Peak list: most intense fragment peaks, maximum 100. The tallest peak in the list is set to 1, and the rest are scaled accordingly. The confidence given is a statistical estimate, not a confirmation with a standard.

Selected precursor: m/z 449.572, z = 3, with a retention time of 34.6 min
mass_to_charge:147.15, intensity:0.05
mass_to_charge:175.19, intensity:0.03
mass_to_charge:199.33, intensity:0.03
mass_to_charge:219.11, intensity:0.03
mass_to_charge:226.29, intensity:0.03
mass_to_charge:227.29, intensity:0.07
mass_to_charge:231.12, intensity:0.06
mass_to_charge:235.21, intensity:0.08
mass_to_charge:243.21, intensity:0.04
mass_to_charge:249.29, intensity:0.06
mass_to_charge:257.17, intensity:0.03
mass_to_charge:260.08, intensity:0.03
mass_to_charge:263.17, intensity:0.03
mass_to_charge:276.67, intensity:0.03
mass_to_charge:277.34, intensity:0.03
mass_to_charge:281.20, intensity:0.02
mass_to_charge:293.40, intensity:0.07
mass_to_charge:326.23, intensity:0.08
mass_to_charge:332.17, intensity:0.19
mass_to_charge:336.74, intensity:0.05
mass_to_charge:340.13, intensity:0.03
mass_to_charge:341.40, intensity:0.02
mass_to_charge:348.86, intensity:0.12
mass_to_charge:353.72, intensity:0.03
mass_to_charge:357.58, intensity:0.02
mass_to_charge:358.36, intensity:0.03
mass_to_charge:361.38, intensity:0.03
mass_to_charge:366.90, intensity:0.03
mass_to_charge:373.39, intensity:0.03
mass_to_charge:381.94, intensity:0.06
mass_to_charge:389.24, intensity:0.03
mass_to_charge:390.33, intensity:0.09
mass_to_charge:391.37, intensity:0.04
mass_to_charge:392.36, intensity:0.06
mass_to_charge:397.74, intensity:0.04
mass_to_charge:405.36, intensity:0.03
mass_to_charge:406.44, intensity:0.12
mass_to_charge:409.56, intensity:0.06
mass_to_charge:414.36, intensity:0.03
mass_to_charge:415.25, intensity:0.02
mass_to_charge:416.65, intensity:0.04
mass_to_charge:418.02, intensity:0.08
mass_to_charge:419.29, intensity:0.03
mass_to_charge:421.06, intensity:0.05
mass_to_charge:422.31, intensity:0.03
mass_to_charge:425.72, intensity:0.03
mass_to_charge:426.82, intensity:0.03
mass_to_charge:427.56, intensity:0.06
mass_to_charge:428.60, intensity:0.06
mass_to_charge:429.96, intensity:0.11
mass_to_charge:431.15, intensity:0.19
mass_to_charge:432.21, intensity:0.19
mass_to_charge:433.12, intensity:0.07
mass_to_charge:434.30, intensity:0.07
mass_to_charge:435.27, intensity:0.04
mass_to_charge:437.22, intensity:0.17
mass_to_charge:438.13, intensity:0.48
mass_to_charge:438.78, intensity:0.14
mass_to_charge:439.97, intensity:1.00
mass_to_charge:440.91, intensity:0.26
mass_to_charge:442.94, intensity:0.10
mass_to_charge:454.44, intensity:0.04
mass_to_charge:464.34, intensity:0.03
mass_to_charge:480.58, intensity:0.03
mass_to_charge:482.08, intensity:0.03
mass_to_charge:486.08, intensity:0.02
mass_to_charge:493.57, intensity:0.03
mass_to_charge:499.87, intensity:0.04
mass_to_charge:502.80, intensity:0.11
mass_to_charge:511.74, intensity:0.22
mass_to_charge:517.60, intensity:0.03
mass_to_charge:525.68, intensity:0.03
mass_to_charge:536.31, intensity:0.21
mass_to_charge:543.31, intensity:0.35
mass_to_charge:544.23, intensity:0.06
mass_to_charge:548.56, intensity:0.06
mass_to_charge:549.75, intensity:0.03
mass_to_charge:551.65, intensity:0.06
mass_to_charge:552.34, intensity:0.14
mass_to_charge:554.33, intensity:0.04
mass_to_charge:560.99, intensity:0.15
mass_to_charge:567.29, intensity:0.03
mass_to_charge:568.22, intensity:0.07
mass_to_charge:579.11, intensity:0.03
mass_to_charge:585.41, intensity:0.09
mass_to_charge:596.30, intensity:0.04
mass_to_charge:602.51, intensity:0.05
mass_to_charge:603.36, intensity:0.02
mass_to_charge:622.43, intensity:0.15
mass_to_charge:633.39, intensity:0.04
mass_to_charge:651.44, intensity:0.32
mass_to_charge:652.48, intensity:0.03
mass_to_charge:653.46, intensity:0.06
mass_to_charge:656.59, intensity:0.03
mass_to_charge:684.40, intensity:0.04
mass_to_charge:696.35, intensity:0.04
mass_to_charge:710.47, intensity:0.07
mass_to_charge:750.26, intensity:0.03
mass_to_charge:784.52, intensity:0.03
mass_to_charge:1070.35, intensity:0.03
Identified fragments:
| m/z | ion |
|---|---|
| 651.44 | y5 |
| 536.31 | y4 |
| 437.22 | b4-17 |
| 560.99 | y9^2 |
| 406.44 | b7^2 |
| 348.86 | b6^2 |
| 390.33 | y6^2 or y3-17 |
| 326.23 | b3 or y5^2 |
| 227.29 | b2 |
| 147.15 | y1 |
| 454.44 | b4 |
| 696.35 | b6 |
| 652.48 | y5 13C |
Candidate: LLVQNQDEM(+15.99)LK
Confidence: 0.99
Modified residues: oxidation on M9
Formula: C57H99N15O20S
Monoisotopic mass: 1345.6912 Da
Cleavages seen: 5 of 10
Precursor neutral mass: 1345.694 Da

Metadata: Material from Magallana gigas was analysed. Recorded for this sample: material: gill mitochondria. The digesting enzyme was trypsin. Fragmentation: CID. Fragments were measured at unit resolution, so match them within 0.5 m/z.